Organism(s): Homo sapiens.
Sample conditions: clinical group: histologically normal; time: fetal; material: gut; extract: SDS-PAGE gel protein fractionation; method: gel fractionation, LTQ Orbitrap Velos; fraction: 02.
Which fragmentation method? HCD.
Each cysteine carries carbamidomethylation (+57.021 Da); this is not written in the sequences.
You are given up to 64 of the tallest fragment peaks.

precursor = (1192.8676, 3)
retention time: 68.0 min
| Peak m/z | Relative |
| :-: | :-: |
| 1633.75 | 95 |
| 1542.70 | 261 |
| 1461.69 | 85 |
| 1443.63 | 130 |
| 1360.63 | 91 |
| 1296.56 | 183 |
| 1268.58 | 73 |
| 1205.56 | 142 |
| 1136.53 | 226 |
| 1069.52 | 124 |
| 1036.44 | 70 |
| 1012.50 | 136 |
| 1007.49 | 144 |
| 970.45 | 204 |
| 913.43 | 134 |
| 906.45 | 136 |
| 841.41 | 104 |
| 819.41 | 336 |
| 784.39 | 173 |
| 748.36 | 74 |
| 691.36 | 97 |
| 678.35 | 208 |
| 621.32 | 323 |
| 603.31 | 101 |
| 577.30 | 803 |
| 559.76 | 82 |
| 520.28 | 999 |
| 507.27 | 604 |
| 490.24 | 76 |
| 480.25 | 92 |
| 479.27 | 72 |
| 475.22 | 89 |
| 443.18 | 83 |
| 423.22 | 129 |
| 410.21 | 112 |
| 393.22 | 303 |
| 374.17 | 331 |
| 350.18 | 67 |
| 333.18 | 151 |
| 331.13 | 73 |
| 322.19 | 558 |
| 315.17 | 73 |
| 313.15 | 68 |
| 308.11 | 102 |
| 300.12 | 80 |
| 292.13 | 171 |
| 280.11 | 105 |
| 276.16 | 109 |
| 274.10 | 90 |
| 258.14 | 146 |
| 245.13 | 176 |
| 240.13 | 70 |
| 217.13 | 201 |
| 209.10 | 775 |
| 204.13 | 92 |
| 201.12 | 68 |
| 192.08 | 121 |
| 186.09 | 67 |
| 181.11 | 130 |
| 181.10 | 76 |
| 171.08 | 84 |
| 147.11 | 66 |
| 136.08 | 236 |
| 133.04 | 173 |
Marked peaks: y2 at 204.13, y3 at 333.18, y4 at 480.25, y5 at 577.30, y6 at 678.35, y7 at 841.41, y8 at 970.45, y9 at 1069.52, y11 at 1360.63, y12 at 1461.69, y14 at 1633.75, b2 at 209.10, b3 at 322.19, b4 at 393.22, b5 at 507.27, b7 at 691.36, b9 at 819.41, b9^2 at 410.21, b10 at 906.45, b11 at 1007.49, b12 at 1136.53, b13 at 1296.56, b14 at 1443.63, b15 at 1542.70, y3-H2O at 315.17, b5-NH3 at 490.24, b12-H2O^2 at 559.76, a2 at 181.11, a5 at 479.27, a13 at 1268.58, internal AN at 186.09, internal VT at 201.12, internal PF-CO at 217.13, internal EK-H2O at 240.13, internal PF at 245.13, internal EK at 258.14, internal DGT at 274.10, internal CF-CO at 280.11, internal YQ at 292.13, internal CF at 308.11, internal PSGA at 313.15, internal TDN at 331.13, internal PFE at 374.17, internal TPFE at 475.22, immonium C(cam) at 133.04, immonium Y at 136.08
Peptide call: AHIANPSGASTECFVTDNADGTYQVEYTPFEKG
Probability: 99%
Mods: only the fixed ones | Intensity explained: 74% | Source protein: Filamin-B (FLNB, O75369) | Residues: 1268-1300 | Precursor neutral mass: 3575.581 Da | Residues the ladder does not order: A1-H2, P6-S7, G8-A9, T16-A19, D20-G21, Y23-Q24, K32-G33